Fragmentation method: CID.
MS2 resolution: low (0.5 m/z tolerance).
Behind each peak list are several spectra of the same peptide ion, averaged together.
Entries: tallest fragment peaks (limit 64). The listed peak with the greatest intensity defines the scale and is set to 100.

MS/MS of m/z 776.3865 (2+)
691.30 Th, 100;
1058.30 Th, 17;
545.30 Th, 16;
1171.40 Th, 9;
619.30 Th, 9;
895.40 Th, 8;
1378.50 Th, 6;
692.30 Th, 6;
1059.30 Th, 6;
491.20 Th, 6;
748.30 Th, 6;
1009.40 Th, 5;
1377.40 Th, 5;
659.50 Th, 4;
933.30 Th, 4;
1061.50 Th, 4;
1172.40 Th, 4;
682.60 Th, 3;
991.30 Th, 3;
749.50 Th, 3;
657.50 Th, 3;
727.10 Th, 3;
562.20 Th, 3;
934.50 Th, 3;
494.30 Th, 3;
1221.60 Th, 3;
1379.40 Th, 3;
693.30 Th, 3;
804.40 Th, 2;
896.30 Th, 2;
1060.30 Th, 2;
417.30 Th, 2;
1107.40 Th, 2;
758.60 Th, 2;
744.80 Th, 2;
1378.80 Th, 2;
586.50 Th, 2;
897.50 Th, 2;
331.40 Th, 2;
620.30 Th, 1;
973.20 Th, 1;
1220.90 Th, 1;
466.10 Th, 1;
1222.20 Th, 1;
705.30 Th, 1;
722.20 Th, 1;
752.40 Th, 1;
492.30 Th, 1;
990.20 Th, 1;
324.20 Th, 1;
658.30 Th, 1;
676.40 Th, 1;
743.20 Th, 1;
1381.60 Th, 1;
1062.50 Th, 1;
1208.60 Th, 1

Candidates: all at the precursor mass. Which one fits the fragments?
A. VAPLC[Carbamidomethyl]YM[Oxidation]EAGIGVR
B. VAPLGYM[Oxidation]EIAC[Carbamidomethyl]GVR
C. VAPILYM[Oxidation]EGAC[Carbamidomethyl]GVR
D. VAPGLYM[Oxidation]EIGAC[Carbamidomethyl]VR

C, peptide VAPILYM[Oxidation]EGAC[Carbamidomethyl]GVR.

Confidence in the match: 99%
Peak identities:
- 491.20: y4
- 562.20: y5
- 619.30: y6
- 748.30: y7
- 895.40: y8
- 1058.30: y9
- 1171.40: y10
- 691.30: y12^2+
- 727.10: y13^2+
- 494.30: b5
- 657.50: b6
- 804.40: b7
- 933.30: b8
- 1061.50: b10
- 1221.60: b11
- 545.30: y5-NH3
- 492.30: y4 isotope
- 620.30: y6 isotope
- 896.30: y8 isotope
- 1059.30: y9 isotope
- 1062.50: b10 isotope
- 1172.40: y10 isotope